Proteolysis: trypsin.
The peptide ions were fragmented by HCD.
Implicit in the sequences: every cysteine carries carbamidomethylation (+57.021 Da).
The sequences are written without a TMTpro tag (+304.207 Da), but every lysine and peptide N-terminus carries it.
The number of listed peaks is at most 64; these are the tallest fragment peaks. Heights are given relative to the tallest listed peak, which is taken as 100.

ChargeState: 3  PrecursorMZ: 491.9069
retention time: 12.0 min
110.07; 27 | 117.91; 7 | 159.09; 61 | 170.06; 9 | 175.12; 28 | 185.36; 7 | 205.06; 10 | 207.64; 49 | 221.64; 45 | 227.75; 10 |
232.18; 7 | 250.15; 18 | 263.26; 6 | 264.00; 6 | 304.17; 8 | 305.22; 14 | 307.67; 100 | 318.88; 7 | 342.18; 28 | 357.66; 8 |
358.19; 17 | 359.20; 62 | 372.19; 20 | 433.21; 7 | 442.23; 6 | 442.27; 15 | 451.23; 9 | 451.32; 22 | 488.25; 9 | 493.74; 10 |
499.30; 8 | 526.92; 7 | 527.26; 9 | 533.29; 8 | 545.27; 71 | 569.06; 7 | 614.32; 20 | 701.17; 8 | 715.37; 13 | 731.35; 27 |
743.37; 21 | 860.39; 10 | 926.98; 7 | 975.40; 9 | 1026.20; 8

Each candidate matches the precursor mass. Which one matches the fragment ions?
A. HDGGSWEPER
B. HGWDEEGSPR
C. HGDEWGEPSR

C, sequence HGDEWGEPSR. Ion types: b and y; matched: 6 for A, 8 for B and 14 for C.

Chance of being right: 99%
Labelled peaks: 110.07 is immonium H | 159.09 is immonium W | 175.12 is y1 | 221.64 is b1++ | 250.15 is b2++ | 305.22 is cleaved tag | 307.67 is b3++ | 342.18 is y3-NH3 | 357.66 is y6-NH3++ | 359.20 is y3 | 372.19 is b4++ | 442.27 is b1 | 488.25 is y4 | 493.74 is b6++ | 527.26 is y5-H2O | 545.27 is y5 | 614.32 is b3 | 715.37 is a4 | 731.35 is y6 | 743.37 is b4 | 860.39 is y7